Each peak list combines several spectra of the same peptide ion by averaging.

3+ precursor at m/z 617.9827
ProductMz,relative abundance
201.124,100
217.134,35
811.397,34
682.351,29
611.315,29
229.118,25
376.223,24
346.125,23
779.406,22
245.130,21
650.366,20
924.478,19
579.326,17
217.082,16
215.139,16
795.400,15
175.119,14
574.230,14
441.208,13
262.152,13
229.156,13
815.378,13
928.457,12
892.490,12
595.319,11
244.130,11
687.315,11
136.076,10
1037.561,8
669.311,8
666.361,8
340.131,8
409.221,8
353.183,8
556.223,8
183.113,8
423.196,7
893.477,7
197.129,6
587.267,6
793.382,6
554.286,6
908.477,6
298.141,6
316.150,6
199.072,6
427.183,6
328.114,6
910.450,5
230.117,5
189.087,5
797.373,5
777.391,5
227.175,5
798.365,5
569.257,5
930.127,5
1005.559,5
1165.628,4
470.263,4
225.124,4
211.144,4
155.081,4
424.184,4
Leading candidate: DLSEELQILEAGLF(+31.99)SR (99%)
PTMs: dioxidation on F14 | Calculated monoisotopic mass: 1850.9262 Da | Backbone bonds with an ion: 13 of 15 | Taxon: Escherichia coli | Order not shown by the fragments: D1-L2
Explained peaks: 201.12 a2, 811.40 y7, 682.35 y6, 611.32 y5, 229.12 b2, 346.13 int. SEE, 924.48 y8, 217.08 int. SE, 175.12 y1, 574.23 b5, 441.21 y3, 262.15 y2, 815.38 b7, 928.46 b8, 687.32 b6, 1037.56 y9, 669.31 b6-H2O, 556.22 b5-H2O, 423.20 y3-H2O, 793.38 y7-H2O, 554.29 y4, 298.14 b3-H2O, 316.15 b3, 199.07 int. SE-H2O, 427.18 b4-H2O, 328.11 int. SEE-H2O, 910.45 b8-H2O, 189.09 int. SE-CO, 797.37 b7-H2O, 227.18 int. IL, 798.37 b7-NH3, 1165.63 y10, 424.18 y3-NH3

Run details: The sample derives from Escherichia coli. Note that fragmentation was by HCD.